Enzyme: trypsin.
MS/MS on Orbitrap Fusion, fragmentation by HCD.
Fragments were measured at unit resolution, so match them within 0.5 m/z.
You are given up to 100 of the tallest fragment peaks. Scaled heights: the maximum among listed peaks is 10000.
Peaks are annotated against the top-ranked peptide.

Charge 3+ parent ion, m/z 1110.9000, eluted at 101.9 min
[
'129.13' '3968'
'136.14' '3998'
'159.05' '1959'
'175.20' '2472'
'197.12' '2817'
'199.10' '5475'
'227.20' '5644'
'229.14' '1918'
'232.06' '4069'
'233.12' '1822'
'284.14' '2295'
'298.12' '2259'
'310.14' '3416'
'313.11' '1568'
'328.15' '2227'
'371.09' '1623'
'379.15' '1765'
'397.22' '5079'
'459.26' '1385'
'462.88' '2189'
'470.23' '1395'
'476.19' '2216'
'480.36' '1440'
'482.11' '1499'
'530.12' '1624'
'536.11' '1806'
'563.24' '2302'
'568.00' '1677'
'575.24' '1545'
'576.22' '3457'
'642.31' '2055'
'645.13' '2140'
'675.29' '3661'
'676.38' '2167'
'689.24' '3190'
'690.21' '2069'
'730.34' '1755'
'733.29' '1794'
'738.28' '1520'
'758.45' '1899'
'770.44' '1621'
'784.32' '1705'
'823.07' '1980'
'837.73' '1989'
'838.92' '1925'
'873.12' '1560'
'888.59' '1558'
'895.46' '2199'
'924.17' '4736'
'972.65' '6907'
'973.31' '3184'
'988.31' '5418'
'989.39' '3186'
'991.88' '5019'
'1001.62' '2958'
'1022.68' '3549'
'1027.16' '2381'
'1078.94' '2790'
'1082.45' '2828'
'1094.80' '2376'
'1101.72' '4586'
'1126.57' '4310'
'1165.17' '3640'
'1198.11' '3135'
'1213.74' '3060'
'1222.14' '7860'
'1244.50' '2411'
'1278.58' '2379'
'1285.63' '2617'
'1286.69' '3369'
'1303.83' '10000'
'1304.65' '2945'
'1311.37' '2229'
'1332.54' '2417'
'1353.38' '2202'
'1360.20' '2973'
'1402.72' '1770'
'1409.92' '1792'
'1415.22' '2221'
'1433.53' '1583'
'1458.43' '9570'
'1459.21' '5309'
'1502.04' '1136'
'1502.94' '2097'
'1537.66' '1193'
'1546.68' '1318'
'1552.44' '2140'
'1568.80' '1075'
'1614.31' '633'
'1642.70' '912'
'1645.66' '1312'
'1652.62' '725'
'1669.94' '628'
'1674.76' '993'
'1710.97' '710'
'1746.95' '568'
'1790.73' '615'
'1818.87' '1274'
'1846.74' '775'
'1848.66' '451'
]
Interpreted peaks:
imm Y	136.14
imm W	159.05
y1	175.20
a2	199.10
b2	227.20
y2	232.06
b3-H2O	310.14
b3	328.15
b4-H2O	397.22
y4	476.19
y9++	563.24
y5	575.24
y6	689.24
y7-H2O	784.32
y15++	895.46
y16++	924.17
y26+++	972.65
y17++	973.31
y8	988.31
y8 M+1	989.39
b9 or y27+++	1001.62
y18++	1022.68
y21++	1165.17
y22++	1222.14
b12	1285.63
y23++	1303.83
y24++	1360.20
y25++	1409.92
y26++ or y12	1458.43
y27++	1502.04
y28++	1552.44
y14	1674.76
y16	1846.74
ID: LLTSPVLYNGNLVVGDSEGYLHWINVEDGR with an M+1 precursor
Reliability: fairly high, 90%
Next best: n/a
Modifications: none
Elemental formula: C150H229N39O47
Bond coverage: 20 of 29
Observed mass: 3329.678 Da (M+1 peak)
Residues whose order the peaks leave open: G10-L12, S17-L21, W23-I24, E27-D28